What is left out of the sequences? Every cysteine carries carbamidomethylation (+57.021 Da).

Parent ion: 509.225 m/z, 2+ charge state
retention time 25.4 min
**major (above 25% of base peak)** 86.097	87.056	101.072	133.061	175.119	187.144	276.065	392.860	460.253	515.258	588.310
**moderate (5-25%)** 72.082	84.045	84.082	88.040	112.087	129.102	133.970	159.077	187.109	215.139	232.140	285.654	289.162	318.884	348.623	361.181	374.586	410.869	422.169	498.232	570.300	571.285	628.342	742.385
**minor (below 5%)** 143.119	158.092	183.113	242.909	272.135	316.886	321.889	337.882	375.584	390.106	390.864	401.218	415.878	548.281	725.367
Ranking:
1) DCNLPENR 99%
Mods: only the fixed ones
Formula: C39H64N14O16S
Calculated monoisotopic mass: 1016.4345 Da
Backbone bonds with an ion: 5 of 7
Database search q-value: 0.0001
Precursor neutral mass: 1016.435 Da
Stretches of unproven order: D1-C2, P5-E6
Peak assignments: y(1) (175.12), y(2) (289.16), y(4) (515.26), y(5) (628.34), y(6) (742.39), b(2) (276.07), b(3) (390.11), y(1)-NH3 (158.09), y(2)-NH3 (272.14), y(4)-NH3 (498.23), a(1) (88.04), imm. E-H2O (84.05), imm. L/I (86.10), imm. N (87.06), imm. R-NH3 (112.09)

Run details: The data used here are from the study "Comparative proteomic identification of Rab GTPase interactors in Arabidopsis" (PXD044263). The sample material stems from Arabidopsis thaliana. Sample details: strain: Col-0; material: roots; treatment: naphthyl acetic acid; dose: 5 µM; time: 3 days after treatment (17 days growth); medium: 0.3x Murashige and Skoog, 1% sucrose, liquid; extract: anti-GFP co-immunoprecipitation of crosslinked microsomes. Proteolysis: trypsin. The instrument was Q Exactive.